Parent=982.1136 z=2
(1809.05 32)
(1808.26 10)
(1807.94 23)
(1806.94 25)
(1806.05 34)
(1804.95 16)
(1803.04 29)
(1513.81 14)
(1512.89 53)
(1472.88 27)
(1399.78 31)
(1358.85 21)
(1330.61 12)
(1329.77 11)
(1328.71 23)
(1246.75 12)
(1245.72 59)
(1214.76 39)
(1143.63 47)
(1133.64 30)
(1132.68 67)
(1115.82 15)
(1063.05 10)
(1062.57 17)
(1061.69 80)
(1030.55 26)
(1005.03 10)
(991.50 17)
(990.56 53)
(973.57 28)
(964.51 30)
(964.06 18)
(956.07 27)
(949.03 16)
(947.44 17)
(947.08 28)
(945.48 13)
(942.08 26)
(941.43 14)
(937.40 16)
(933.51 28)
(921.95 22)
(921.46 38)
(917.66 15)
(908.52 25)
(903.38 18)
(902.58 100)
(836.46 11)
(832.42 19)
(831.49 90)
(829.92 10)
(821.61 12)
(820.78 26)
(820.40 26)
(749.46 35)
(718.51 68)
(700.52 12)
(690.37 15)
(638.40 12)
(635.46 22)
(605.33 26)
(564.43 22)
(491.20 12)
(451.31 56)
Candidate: [TMTpro]-SVNILAAGLANALK[TMTpro]
Match confidence: very strong, 99%
Calculated mass: 1962.2123 Da
Error: +0.2 ppm
Intensity explained: 64%
Measured neutral mass: 1962.213 Da
Residues whose order the peaks leave open: S1-V2
Assignments:
| m/z | ion |
|---|---|
| 902.58 | b6 |
| 831.49 | b5 |
| 1061.69 | y8 |
| 718.51 | b4 |
| 1132.68 | y9 |
| 1245.72 | y10 |
| 451.31 | y1 |
| 1512.89 | b13 |
| 990.56 | y7 |
| 1143.63 | b9 |
| 1214.76 | b10 |
| 749.46 | y4 |
| 1399.78 | b12 |
| 1133.64 | y9 13C |
| 933.51 | y6 |
| 1472.88 | y12 |
| 820.40 | y5 |
| 605.33 | b3 |
| 1030.55 | b8 |
| 1328.71 | b11 |
| 564.43 | y2 |
| 635.46 | y3 |
| 1358.85 | y11 |
| 832.42 | b5 13C |
| 991.50 | y7 13C |
| 1062.57 | y8 13C |
| 690.37 | a4 |
| 1513.81 | b13 13C |
| 1246.75 | y10 13C |
| 491.20 | b2 |
| 1329.77 | b11 13C |

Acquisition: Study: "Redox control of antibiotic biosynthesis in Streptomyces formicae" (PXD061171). Organism(s): Streptomyces formicae. The sample: material: whole-cell biomass; medium: SFM agar; time: 5 days growth. Digestion was done with trypsin. Instrument used: Orbitrap Eclipse. Fragmentation used: CID. The fragment scans are low resolution (about ±0.5 m/z).